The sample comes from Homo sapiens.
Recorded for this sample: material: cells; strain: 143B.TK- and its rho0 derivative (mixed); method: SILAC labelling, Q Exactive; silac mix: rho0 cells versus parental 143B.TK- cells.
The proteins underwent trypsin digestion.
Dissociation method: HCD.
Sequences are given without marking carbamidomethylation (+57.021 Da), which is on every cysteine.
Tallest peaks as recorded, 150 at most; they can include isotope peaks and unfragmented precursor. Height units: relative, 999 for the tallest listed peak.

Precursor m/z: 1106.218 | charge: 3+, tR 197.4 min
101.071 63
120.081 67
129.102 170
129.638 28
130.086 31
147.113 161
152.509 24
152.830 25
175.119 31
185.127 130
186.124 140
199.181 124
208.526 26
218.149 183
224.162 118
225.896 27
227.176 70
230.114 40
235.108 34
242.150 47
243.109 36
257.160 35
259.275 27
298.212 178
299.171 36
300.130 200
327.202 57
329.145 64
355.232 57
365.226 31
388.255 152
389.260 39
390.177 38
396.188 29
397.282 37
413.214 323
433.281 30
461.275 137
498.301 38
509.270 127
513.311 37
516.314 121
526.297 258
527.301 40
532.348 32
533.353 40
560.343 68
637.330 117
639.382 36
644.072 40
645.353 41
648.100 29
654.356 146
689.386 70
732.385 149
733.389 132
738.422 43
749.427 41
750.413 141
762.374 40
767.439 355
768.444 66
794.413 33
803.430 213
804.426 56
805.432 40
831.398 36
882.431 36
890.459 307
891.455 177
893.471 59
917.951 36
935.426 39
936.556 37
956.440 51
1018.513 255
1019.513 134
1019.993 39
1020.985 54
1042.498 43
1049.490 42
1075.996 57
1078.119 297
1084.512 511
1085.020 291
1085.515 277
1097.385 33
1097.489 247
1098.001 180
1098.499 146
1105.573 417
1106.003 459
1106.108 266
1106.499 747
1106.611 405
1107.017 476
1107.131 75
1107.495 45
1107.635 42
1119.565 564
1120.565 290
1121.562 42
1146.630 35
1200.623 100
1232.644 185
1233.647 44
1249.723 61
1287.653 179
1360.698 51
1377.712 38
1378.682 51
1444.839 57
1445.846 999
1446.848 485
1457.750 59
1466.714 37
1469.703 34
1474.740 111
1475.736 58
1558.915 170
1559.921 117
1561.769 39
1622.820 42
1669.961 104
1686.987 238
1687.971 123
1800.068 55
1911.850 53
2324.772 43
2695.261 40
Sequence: LLAYVEGFQEDLNTTFNQLTQSASEQGLAK via the M+1 peak
Probability correct: 0.90
Mods: none; Molecular formula: C146H227N37O51; Theoretical neutral mass: 3314.6307 Da; Matched intensity: 29%; Protein match: Gem-associated protein 4 (GEMIN4, P57678); Location: 515-544; Stretches of unproven order: G7-F8, Q9-L12, N13-F16, G27-L28
Ions assigned: 101.071 immonium Q, 120.081 immonium F, 129.102 y1-H2O+, 130.086 y1-NH3+, 147.113 y1+, 199.181 a2+, 218.149 y2+, 227.176 b2+, 242.150 internal GLA, 298.212 b3+, 299.171 internal QGL, 388.255 y4+, 389.260 y4+ isotope, 390.177 internal FNQ, 433.281 a4+, 461.275 b4+, 516.314 y5+, 532.348 a5+, 533.353 a5+ isotope, 560.343 b5+, 645.353 y6+, 689.386 b6+, 732.385 y7+, 733.389 y7+ isotope, 803.430 y8+, 804.426 y8+ isotope, 805.432 y8+ 2nd isotope, 890.459 y9+, 891.455 y9+ isotope, 893.471 b8+, 1018.513 y10+, 1019.513 y10+ isotope, 1119.565 y11+, 1120.565 y11+ isotope, 1121.562 y11+ 2nd isotope, 1232.644 y12+, 1233.647 y12+ isotope, 1360.698 y13+, 1378.682 b12+, 1474.740 y14+, 1475.736 y14+ isotope